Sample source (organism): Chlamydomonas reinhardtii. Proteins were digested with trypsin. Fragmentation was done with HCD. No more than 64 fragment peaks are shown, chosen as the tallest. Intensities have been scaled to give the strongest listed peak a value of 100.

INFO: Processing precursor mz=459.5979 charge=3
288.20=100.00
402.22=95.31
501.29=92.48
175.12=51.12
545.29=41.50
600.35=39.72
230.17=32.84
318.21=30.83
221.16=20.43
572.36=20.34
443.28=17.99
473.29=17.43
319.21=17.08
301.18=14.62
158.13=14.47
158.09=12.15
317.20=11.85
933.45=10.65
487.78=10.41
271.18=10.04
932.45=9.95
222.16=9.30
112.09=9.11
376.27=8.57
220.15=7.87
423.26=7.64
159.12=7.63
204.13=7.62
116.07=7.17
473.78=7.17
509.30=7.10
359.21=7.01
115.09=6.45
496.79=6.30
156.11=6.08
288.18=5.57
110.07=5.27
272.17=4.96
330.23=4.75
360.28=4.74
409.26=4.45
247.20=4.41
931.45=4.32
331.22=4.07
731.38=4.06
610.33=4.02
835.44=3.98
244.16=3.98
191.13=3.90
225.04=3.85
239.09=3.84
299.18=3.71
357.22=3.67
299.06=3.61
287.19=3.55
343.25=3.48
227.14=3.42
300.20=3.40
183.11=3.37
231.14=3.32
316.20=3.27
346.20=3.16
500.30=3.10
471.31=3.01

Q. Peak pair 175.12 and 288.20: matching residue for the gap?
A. The spacing comes out at 113.08. That corresponds to leucine or isoleucine (L/I), residue mass 113.08.

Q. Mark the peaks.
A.
* 288.20 = y2+
* 175.12 = y1+
* 545.29 = b5++
* 230.17 = intact tag
* 158.09 = y1-NH3+
* 487.78 = b4++
* 271.18 = y2-NH3+
* 112.09 = imm(R-NH3)
* 423.26 = b3++
* 359.21 = b1+
* 331.22 = a1+
* 731.38 = internal-K[TMT6plex]EED

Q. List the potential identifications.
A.
1) [TMT6plex]-EK[TMT6plex]EEDLR (90%)